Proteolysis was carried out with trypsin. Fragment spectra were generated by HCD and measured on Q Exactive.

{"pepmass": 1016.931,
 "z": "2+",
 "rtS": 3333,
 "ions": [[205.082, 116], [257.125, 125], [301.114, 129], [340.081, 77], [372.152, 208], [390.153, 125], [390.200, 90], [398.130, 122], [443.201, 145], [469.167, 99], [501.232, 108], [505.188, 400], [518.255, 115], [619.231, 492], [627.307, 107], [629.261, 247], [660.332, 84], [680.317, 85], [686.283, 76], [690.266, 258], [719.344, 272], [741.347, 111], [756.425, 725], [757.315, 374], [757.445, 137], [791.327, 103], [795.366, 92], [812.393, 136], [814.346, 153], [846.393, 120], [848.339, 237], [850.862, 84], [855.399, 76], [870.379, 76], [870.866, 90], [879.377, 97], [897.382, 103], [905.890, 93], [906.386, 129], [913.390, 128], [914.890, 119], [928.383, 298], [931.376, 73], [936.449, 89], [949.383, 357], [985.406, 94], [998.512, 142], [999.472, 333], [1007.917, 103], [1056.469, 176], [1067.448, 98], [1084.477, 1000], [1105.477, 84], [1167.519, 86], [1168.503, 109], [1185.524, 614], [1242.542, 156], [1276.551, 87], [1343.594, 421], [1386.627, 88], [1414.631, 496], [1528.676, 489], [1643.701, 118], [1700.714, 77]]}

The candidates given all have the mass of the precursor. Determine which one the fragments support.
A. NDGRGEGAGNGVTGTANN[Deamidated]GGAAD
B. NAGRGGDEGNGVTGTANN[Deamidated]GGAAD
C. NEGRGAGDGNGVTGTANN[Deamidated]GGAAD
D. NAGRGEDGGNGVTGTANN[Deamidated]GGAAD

Candidate A. Ion matches (b and y): 27 for A, 24 for B, 25 for C and 24 for D.

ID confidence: secure
Assignments:
205.082: y2
257.125: int GGAA
301.114: int ANN[Deamidated]
372.152: y5-H2O
443.201: b4
505.188: y6
619.231: y7
629.261: b6
686.283: b7
690.266: y8
757.315: b8
791.327: y9
814.346: b9
848.339: y10
850.862: b19 2+
870.379: b20-H2O 2+
870.866: b20-NH3 2+
879.377: b20 2+
905.890: b21-H2O 2+
906.386: b21-NH3 2+
914.890: b21 2+
928.383: b10
931.376: y11-H2O
949.383: y11
985.406: b11
1007.917: precursor-H2O 2+
1067.448: b12-NH3
1084.477: b12
1105.477: y13
1167.519: b13-H2O
1168.503: b13-NH3
1185.524: b13
1242.542: b14
1276.551: y15
1343.594: b15
1386.627: a16
1414.631: b16
1528.676: b17
1643.701: b18
1700.714: b19